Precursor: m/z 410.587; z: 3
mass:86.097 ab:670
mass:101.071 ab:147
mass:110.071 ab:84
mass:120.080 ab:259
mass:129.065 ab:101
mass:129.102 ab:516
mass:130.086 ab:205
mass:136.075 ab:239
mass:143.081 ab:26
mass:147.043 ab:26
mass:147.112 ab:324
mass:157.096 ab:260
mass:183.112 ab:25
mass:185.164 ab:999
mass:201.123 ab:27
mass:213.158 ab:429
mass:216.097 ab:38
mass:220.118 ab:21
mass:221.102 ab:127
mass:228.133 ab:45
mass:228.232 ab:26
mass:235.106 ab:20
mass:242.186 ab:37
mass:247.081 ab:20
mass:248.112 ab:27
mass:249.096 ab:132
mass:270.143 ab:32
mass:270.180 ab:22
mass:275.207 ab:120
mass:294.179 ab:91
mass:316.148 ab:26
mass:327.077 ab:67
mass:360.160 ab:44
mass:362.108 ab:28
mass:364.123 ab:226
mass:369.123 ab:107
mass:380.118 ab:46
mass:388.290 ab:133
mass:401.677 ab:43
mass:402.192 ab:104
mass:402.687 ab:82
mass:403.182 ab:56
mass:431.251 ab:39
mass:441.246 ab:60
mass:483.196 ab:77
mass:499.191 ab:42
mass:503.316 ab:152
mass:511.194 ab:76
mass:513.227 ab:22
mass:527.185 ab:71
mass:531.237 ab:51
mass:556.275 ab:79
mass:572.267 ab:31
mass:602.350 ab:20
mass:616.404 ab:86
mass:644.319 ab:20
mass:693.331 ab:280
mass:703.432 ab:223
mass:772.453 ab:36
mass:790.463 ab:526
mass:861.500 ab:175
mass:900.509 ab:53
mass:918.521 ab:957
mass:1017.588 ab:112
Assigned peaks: y1 (147.112) | y2 (275.207) | y3 (388.290) | y4 (503.316) | y5 (616.404) | y6 (703.432) | y7 (790.463) | y8 (861.500) | y8++ (431.251) | y9 (918.521) | y10 (1017.588) | b2 (213.158) | y1-H2O (129.102) | y1-NH3 (130.086) | y7-H2O (772.453) | y9-H2O (900.509) | a2 (185.164) | int. GA-CO (101.071) | int. GA (129.065) | int. VG (157.096) | int. SL-H2O (183.112) | int. SL (201.123) | int. GAS (216.097) | int. VGA (228.133) | int. IK (242.186) | int. LVG (270.180) | int. SLD (316.148) | int. SSLD (403.182) | L/I immonium (86.097)
Ranked matches:
* VLVGASSLDIKK (prob. 99%)
PTMs: none
Molecular formula: C55H100N14O17
Theoretical neutral mass: 1228.7391 Da
Matched intensity: 71%
Bond coverage: 10 of 11
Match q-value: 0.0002
Taxon: Flavobacterium johnsoniae
Stretches of unproven order: V1-L2

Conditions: The biological material was derived from Flavobacterium johnsoniae. The sample: strain: CJ1827 (streptomycin-resistant derivative of ATCC 17061); material: cell lysate; medium: Casitone Yeast Extract (CYE); extract: anti-GFP co-immunoprecipitation after DSSO cross-linking. Proteolysis was carried out with trypsin. Run on Q Exactive Plus. These are deconvoluted peaks, so an ion of higher charge, the precursor included, can appear at its 1+ m/z.